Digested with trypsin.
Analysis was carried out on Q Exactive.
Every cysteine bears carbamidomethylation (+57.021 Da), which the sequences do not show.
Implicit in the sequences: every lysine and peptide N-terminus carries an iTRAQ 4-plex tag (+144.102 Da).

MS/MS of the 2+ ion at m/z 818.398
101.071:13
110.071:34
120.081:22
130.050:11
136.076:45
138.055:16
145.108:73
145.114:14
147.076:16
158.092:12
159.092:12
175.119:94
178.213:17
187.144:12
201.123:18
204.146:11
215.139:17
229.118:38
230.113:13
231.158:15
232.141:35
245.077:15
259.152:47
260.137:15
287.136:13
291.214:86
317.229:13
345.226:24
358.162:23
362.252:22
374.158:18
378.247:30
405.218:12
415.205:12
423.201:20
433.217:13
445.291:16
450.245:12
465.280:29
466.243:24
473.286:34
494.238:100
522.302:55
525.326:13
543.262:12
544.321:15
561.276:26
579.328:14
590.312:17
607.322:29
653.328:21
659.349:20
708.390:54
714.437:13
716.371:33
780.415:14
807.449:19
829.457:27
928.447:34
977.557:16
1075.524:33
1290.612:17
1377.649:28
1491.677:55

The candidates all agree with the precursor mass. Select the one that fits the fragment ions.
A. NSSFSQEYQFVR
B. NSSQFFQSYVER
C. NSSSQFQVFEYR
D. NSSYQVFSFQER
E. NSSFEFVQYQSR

Option B: NSSQFFQSYVER. Ion matches (b and y): 5 for A, 9 for B, 5 for C, 5 for D and 6 for E.

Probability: 99%
Matched peaks:
- 101.071: Q immonium
- 120.081: F immonium
- 136.076: Y immonium
- 145.108: cleaved tag
- 158.092: y1-NH3
- 175.119: y1
- 231.158: a1
- 259.152: b1
- 287.136: y2-NH3
- 405.218: a3
- 415.205: b3-H2O
- 423.201: int QFF
- 433.217: b3
- 543.262: b4-H2O
- 561.276: b4
- 653.328: y5
- 928.447: y7
- 1075.524: y8
- 1290.612: y10
- 1377.649: y11